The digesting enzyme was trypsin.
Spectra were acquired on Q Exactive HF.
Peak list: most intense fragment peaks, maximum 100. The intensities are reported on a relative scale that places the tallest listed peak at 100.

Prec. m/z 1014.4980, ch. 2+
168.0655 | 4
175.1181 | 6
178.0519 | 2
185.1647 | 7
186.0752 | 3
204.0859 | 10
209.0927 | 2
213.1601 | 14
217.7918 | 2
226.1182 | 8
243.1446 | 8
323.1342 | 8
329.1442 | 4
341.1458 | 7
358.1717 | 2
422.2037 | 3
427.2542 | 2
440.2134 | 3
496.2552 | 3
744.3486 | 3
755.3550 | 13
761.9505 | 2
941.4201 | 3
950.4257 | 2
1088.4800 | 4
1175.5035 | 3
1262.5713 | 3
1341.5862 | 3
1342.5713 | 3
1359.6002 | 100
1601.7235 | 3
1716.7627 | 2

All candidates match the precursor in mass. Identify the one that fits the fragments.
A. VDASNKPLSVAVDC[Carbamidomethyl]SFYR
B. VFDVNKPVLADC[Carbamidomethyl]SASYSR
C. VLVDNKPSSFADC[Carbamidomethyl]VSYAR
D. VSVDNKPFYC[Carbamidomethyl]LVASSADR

Candidate C. Series b and y, matched ions: 1 for A, 1 for B, 13 for C and 1 for D.

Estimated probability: 0.99
Peaks accounted for: y1 = 175.1181, y4 = 496.2552, y6 = 755.3550, y8 = 941.4201, y9 = 1088.4800, y10 = 1175.5035, y11 = 1262.5713, y12 = 1359.6002, y13 2+ = 744.3486, y14 = 1601.7235, y15 = 1716.7627, b2 = 213.1601, b4 = 427.2542, y12-H2O = 1341.5862, y12-NH3 = 1342.5713, a2 = 185.1647, internal NK = 243.1446, internal VDN = 329.1442, internal DNK = 358.1717